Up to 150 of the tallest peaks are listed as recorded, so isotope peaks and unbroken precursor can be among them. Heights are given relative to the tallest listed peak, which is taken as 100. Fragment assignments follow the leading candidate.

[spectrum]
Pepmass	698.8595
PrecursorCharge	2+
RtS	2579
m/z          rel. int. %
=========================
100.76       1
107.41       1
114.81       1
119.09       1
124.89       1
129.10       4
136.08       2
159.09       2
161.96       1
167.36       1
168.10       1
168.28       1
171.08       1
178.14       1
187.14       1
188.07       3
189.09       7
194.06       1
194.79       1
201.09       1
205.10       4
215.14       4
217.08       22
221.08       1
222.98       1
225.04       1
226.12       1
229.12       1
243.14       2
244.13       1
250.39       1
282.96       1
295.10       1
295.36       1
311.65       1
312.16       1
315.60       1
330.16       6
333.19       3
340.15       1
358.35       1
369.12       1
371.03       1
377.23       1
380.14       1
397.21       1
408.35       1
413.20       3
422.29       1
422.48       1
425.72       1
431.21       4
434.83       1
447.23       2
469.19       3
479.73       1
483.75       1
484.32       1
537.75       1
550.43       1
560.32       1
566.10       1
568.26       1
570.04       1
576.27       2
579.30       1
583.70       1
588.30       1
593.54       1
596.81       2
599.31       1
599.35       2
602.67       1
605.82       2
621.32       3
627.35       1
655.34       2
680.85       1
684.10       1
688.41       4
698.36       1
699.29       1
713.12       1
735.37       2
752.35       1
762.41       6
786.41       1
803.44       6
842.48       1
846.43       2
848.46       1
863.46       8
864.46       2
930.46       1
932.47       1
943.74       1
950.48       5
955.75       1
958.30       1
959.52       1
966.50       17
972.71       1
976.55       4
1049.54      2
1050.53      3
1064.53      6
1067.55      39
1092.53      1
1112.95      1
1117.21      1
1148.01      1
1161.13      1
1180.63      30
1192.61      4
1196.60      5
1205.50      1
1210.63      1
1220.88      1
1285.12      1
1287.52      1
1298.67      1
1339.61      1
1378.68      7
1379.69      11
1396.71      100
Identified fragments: immonium Y = 136.08, immonium W = 159.09, int(IT-CO) = 187.14, a2+ = 189.09, y1+ = 205.10, int(IT) = 215.14, b2+ = 217.08, int(NK) = 243.14, int(DK) = 244.13, b3-H2O+ = 312.16, b3+ = 330.16, y2+ = 333.19, int(TYD) = 380.14, b4-H2O+ = 413.20, b4+ = 431.21, y3+ = 447.23, y7++ = 483.75, int(KLNK) = 484.32, y4+ = 560.32, b5-H2O+ = 576.27, b10-NH3++ = 588.30, b10++ = 596.81, y10++ = 655.34, y5+ = 688.41, y6-NH3+ = 786.41, y6+ = 803.44, b8-H2O+ = 932.47, b8+ = 950.48, y7+ = 966.50, y8-H2O+ = 1049.54, y8-NH3+ = 1050.53, b9+ = 1064.53, y8+ = 1067.55, y9+ = 1180.63, b10+ = 1192.61, prec+ = 1396.71
Leading candidate: SEITYDKLNKW [very strong, 99%]
Mass error: +0.7 ppm
Matched intensity: 69%
Bond coverage: 10 of 10
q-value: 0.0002
From protein: Plasminogen activator inhibitor 2 (SERPINB2, P05120)
Species: Homo sapiens
Precursor neutral mass: 1395.704 Da
Order not shown by the fragments: none

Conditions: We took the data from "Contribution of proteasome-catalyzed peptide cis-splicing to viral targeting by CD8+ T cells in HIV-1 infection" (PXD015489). The sample material stems from Homo sapiens. Recorded for this sample: strain: C8166; material: T cell line cells; treatment: HIV-1 IIIB infection; extract: HLA class I-bound peptides (W6/32 immunoprecipitation). Keep in mind that nobody digested this sample with a protease before measuring it. The mass spectrometer used for acquisition was Orbitrap Fusion Lumos.